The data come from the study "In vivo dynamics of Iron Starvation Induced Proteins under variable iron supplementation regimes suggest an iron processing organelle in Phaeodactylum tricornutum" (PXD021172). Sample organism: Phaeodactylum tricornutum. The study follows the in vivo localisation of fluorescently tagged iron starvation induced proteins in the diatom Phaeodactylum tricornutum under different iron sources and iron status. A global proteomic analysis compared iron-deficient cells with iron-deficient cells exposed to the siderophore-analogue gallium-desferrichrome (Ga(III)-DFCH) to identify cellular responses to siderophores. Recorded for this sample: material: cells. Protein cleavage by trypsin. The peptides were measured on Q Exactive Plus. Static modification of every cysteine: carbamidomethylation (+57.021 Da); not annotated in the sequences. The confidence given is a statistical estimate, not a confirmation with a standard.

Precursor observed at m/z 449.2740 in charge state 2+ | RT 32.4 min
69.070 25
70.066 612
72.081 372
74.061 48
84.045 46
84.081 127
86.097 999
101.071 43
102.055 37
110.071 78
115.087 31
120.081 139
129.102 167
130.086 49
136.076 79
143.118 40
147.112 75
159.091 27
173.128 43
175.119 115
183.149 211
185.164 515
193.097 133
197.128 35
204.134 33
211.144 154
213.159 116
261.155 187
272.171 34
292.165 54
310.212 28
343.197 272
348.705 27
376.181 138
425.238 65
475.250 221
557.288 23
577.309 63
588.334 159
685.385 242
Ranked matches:
* IVPLVDGGK: 99%
Mods: none
Formula: C41H72N10O12
Precursor error: +0.4 ppm
Share of listed intensity explained: 81%
Backbone bonds with an ion: 7 of 8
Protein: NAD-dependent epimerase/dehydratase domain-containing protein (PHATRDRAFT_17671, B7FQ48)
Position in protein: 241-249
Organism: Phaeodactylum tricornutum
Stretches of unproven order: I1-V2
Ions assigned:
70.066 → immonium P
72.081 → immonium V
84.081 → immonium K-NH3
86.097 → immonium L/I
129.102 → y1-H2O
130.086 → y1-NH3
147.112 → y1
183.149 → internal PL-CO
185.164 → a2
197.128 → internal VP
204.134 → y2
211.144 → internal PL
213.159 → b2
261.155 → y3
310.212 → b3
343.197 → y7 2+
376.181 → y4
425.238 → internal PLVD
475.250 → y5
588.334 → y6
685.385 → y7